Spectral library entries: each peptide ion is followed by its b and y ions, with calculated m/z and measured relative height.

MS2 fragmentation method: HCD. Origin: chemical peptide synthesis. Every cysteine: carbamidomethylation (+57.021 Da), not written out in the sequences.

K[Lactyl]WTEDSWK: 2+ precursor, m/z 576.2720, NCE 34
147.113 999 y_1
333.192 137 y_2
387.203 123 b_2
420.224 207 y_3
488.250 32 b_3
535.251 145 y_4
664.294 103 y_5
765.341 867 y_6
951.421 357 y_7

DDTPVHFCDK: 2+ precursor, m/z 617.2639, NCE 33
147.113 229 y_1
231.061 619 b_2
262.140 135 y_2
332.109 133 b_3
353.652 204 y_5++
403.187 113 y_6++
422.170 291 y_3
429.162 27 b_4
451.713 659 y_7++
502.237 385 y_8++
528.230 23 b_5
559.750 39 y_9++
569.239 539 y_4
665.289 65 b_6
706.298 881 y_5
805.366 270 y_6
812.357 13 b_7
902.419 999 y_7
972.388 27 b_8
1003.467 73 y_8
1087.415 45 b_9

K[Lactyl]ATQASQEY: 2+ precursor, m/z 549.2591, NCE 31
182.081 999 y_1
251.137 44 b_4++
272.160 290 b_2
286.656 71 b_5++
311.124 103 y_2
330.172 170 b_6++
373.208 179 b_3
394.201 13 b_7++
439.182 20 y_3
458.722 31 b_8++
501.267 234 b_4
526.214 22 y_4
572.304 338 b_5
659.336 82 b_6
787.394 92 b_7
826.358 8 y_7
916.437 77 b_8

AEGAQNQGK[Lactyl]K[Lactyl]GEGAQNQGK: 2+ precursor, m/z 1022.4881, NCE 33
201.087 166 b_2
204.134 332 y_2
258.108 273 b_3
329.146 174 b_4
446.236 336 y_4
457.204 126 b_5
574.294 240 y_5
645.331 160 y_6
702.353 442 y_7
888.417 999 y_9
1088.533 468 y_10
1345.671 395 y_12

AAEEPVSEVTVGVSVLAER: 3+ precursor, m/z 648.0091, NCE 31
143.081 666 b_2
175.119 679 y_1
272.124 206 b_3
294.179 41 y_5++
304.162 128 y_2
375.199 486 y_3
401.167 355 b_4
465.274 91 y_9++
488.283 498 y_4
587.351 549 y_5
629.854 21 y_12++
674.383 831 y_6
684.320 103 b_7
773.452 331 y_7
813.362 394 b_8
830.473 999 y_8
912.431 193 b_9
929.541 145 y_9
1013.479 116 b_10
1030.589 176 y_10
1129.658 60 y_11
1169.568 33 b_12
1345.732 36 y_13